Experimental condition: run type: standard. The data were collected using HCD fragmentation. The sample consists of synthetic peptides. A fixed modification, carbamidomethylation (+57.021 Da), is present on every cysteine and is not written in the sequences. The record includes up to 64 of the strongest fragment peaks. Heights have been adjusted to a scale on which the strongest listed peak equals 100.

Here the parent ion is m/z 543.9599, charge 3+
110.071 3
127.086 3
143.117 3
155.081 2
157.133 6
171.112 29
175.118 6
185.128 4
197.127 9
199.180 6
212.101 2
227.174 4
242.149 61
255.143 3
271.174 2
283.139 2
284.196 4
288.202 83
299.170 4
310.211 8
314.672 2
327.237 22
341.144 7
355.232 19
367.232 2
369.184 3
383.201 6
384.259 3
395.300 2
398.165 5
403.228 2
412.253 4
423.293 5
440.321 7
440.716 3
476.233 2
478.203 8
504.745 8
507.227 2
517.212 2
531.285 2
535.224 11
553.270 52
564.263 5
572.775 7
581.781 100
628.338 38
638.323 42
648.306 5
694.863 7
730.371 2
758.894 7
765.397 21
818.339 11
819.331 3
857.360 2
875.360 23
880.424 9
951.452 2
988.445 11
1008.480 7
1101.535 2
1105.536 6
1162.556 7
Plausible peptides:
- LGALLGPGADHPQDLR - confident
Modifications: none | Molecular formula: C71H116N22O22 | Precursor mass error: -3.4 ppm | Intensity explained: 82% | Cleavages seen: 15 of 15 | Observed mass: 1628.858 Da | Residues the ladder does not order: none
Fragment matches:
- imm. H, 110.071
- internal GP-CO, 127.086
- a2, 143.117
- internal GP, 155.081
- internal AL-CO, 157.133
- b2, 171.112
- y1, 175.118
- internal AL, 185.128
- internal LL-CO, 199.180
- internal GPG, 212.101
- internal LL, 227.174
- b3, 242.149
- y2-NH3, 271.174
- internal GPGA, 283.139
- internal LLG, 284.196
- y2, 288.202
- y5²⁺, 314.672
- a4, 327.237
- internal PQD, 341.144
- b4, 355.232
- y6²⁺, 383.201
- y3, 403.228
- y7²⁺, 440.716
- y8²⁺, 476.233
- internal DHPQ, 478.203
- y9²⁺, 504.745
- y4, 531.285
- y10²⁺, 553.270
- y11-H2O²⁺, 572.775
- y11²⁺, 581.781
- y5, 628.338
- y12²⁺, 638.323
- y13²⁺, 694.863
- y15²⁺, 758.894
- y6, 765.397
- y7, 880.424
- y8, 951.452
- y9, 1008.480
- y10, 1105.536
- y11, 1162.556